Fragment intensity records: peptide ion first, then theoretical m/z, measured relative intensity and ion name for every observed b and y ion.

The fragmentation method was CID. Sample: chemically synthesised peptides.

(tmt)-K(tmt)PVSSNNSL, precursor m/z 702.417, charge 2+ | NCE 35
435.794   7 = b4^2
479.310   7 = b5^2
534.252   2 = y5
536.332   21 = b6^2
587.428   59 = b1
593.353   62 = b7^2
621.284   4 = y6
636.869   100 = b8^2
684.481   76 = b2
720.352   3 = y7
783.549   10 = b3
817.405   26 = y8
870.581   4 = b4
957.613   3 = b5
1071.656   4 = b6

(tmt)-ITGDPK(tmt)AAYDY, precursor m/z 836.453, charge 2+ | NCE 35
343.254   6 = b1
444.302   2 = b2
501.323   2 = b3
535.834   4 = b6^2
571.353   7 = b7^2
606.871   12 = b8^2
616.350   97 = b4
688.403   14 = b9^2
745.916   100 = b10^2
1056.556   85 = y7
1171.583   1 = y8
1228.605   3 = y9
1329.652   5 = y10

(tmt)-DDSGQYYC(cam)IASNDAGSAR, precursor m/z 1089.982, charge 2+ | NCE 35
333.188   1 = y3
345.197   16 = b1
460.224   57 = b2
461.247   100 = y5
547.256   10 = b3
576.274   8 = y6
604.278   13 = b4
690.317   7 = y7
732.336   39 = b5
777.349   28 = y8
848.386   46 = y9
895.399   42 = b6
961.470   23 = y10
1058.463   44 = b7
1121.500   34 = y11
1218.494   40 = b8
1284.564   45 = y12
1331.578   31 = b9
1402.615   30 = b10
1447.627   26 = y13
1489.647   7 = b11
1575.686   3 = y14
1603.690   5 = b12
1632.707   13 = y15
1718.717   58 = b13
1719.739   87 = y16
1789.754   4 = b14
1834.766   12 = y17
1846.775   2 = b15
1933.807   1 = b16

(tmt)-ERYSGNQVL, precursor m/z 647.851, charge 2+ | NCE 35
359.213   3 = b1
468.749   9 = y8^2
473.272   2 = y4
515.314   5 = b2
532.770   100 = b7^2
582.304   60 = b8^2
617.325   3 = y6
765.409   1 = b4
822.431   1 = b5
936.474   8 = b6
1064.532   11 = b7
1163.601   1 = b8

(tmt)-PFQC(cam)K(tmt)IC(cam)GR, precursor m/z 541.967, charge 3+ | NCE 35
175.119   11 = y1
232.140   4 = y2
327.223   1 = b1
392.171   10 = y3
431.760   8 = y5^2
474.291   17 = b2
505.255   29 = y4
511.775   100 = y6^2
560.323   64 = b5^2
575.805   14 = y7^2
602.350   30 = b3
616.865   68 = b6^2
649.339   20 = y8^2
696.880   50 = b7^2
725.391   75 = b8^2
762.381   2 = b4
862.513   4 = y5
1022.544   2 = y6
1297.671   1 = y8

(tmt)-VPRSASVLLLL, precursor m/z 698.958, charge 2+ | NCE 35
245.186   3 = y2
329.239   5 = b1
414.250   1 = b6^2
463.785   5 = b7^2
520.327   36 = b8^2
576.869   81 = b9^2
582.393   1 = b3
633.411   100 = b10^2
669.424   1 = b4
926.562   5 = b7
1039.646   13 = b8
1068.678   13 = y10
1152.730   16 = b9

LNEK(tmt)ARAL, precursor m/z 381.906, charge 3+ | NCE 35
132.102   3 = y1
203.139   2 = y2
228.134   14 = b2
357.177   20 = b3
359.240   9 = y3
393.240   2 = b5^2
394.271   21 = y5^2
430.277   33 = y4
458.793   100 = y6^2
471.290   7 = b6^2
506.809   12 = b7^2
515.814   48 = y7^2

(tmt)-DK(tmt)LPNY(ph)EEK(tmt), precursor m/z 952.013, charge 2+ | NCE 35
345.197   13 = b1
376.276   8 = y1
505.318   5 = y2
634.361   3 = y3
635.336   1 = b6^2
699.857   1 = b7^2
702.455   29 = b2
764.378   3 = b8^2
779.918   98 = y8^2
815.539   47 = b3
877.391   5 = y4
912.592   100 = b4
991.434   2 = y5
1026.635   4 = b5
1088.486   45 = y6
1201.570   14 = y7
1527.750   10 = b8
1558.828   8 = y8

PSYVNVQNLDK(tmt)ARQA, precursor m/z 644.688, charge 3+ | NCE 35
185.092   2 = b2
348.155   8 = b3
374.215   3 = y3
401.758   17 = y5^2
445.252   3 = y4
447.224   6 = b4
459.272   10 = y6^2
515.814   13 = y7^2
561.267   5 = b5
572.835   18 = y8^2
636.865   23 = y9^2
660.335   4 = b6
686.399   26 = y10^2
743.420   100 = y11^2
744.406   29 = b11^2
779.925   3 = b12^2
788.394   2 = b7
792.955   55 = y12^2
802.510   6 = y5
857.976   4 = b13^2
874.486   91 = y13^2
902.437   2 = b8
918.002   63 = y14^2
1130.548   4 = b10

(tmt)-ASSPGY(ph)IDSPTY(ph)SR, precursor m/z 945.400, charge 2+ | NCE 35
301.207   6 = b1
388.239   7 = b2
475.271   18 = b3
505.181   2 = y3
572.324   7 = b4
606.228   2 = y4
629.346   2 = b5
703.281   21 = y5
790.313   100 = y6
872.375   10 = b6
905.340   35 = y7
985.459   9 = b7
1018.424   9 = y8
1100.486   81 = b8
1187.518   6 = b9
1261.454   2 = y9
1284.571   1 = b10
1318.475   10 = y10
1415.528   17 = y11
1502.560   2 = y12
1589.592   3 = y13

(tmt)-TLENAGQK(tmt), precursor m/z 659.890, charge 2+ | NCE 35
316.700   3 = y4^2
331.218   42 = b1
376.276   99 = y1
438.243   4 = y6^2
444.302   34 = b2
494.785   6 = y7^2
504.334   23 = y2
561.356   80 = y3
573.345   100 = b3
632.393   82 = y4
687.387   48 = b4
746.436   100 = y5
758.425   45 = b5
815.446   20 = b6
875.478   58 = y6
943.505   44 = b7
988.562   59 = y7